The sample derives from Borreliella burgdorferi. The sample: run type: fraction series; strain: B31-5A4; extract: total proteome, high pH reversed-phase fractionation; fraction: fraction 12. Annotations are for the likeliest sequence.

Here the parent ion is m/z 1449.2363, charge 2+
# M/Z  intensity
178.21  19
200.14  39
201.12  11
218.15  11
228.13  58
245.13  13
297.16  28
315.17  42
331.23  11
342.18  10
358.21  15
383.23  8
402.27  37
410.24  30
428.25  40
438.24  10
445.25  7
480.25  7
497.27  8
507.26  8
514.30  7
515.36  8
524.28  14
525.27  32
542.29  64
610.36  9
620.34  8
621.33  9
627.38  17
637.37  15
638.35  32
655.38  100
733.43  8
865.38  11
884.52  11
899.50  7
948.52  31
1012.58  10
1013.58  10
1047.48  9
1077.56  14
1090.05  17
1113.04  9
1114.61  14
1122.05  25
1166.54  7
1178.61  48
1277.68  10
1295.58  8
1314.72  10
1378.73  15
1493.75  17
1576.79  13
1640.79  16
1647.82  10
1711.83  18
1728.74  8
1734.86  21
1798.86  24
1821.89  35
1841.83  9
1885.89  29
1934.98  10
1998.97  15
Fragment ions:
218.15,y2
331.23,y3
402.27,y4
515.36,y5
733.43,y7
948.52,y9
1077.56,y10
1178.61,y11
1277.68,y12
1378.73,y13
1493.75,y14
1640.79,y15
1711.83,y16
1798.86,y17
1885.89,y18
1998.97,y19
1122.05,y21^2
228.13,b2
315.17,b3
428.25,b4
542.29,b5
655.38,b6
899.50,b8
1012.58,b9
201.12,y2-NH3
884.52,y9-CH4SO
1013.58,y10-CH4SO
1114.61,y11-CH4SO
1314.72,y13-CH4SO
1576.79,y15-CH4SO
1647.82,y16-CH4SO
1734.86,y17-CH4SO
1821.89,y18-CH4SO
1934.98,y19-CH4SO
1090.05,y21-CH4SO^2
1113.04,y21-H2O^2
297.16,b3-H2O
410.24,b4-H2O
524.28,b5-H2O
525.27,b5-NH3
637.37,b6-H2O
638.35,b6-NH3
200.14,a2
514.30,a5
627.38,a6
245.13,internal-PF
358.21,internal-IPF
445.25,internal-PFLS
Match: NISLNIPFLSSAM(+15.99)DTVTESQM(+15.99)AIAIAK, very high, 99%
Elemental formula: C125H209N31O43S2
Observed mass: 2896.458 Da
Order taken from the database: N1-I2, P7-F8, S19-Q20, M21-A22, A26-K27